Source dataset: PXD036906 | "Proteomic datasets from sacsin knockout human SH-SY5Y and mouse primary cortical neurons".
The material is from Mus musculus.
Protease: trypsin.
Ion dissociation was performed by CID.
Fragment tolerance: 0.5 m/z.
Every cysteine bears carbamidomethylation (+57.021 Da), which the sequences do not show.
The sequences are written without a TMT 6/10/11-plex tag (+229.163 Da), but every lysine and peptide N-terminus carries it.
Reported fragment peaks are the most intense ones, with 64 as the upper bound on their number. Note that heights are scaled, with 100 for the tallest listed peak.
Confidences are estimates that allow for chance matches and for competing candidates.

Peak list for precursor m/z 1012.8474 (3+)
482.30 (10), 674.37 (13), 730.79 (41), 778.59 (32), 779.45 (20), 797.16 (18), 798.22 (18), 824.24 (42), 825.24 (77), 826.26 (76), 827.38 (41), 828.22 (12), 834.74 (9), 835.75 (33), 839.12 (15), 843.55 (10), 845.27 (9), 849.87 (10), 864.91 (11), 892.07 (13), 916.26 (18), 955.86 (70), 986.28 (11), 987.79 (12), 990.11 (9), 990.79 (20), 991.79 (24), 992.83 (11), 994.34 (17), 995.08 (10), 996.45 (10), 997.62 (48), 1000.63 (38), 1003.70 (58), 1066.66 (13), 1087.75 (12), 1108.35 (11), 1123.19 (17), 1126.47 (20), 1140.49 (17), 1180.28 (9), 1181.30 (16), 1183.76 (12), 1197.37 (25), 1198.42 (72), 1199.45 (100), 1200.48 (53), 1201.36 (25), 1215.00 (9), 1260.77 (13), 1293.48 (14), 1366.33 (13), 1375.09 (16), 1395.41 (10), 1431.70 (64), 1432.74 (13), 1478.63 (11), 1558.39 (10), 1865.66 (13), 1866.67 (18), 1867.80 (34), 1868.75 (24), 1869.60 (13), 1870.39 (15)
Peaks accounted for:
1126.47 y(10)
1000.63 b(6)
1478.63 b(10)
955.86 b(14)(2+)
1140.49 b(18)(2+)
1375.09 b(22)(2+)
1431.70 b(23)(2+) +I
839.12 b(12)-H2O(2+)
1366.33 b(22)-H2O(2+)
Proposed peptides:
* FSEPFYTYTISEDTPIGTEIDLIR, tentative
Measured neutral mass: 3035.520 Da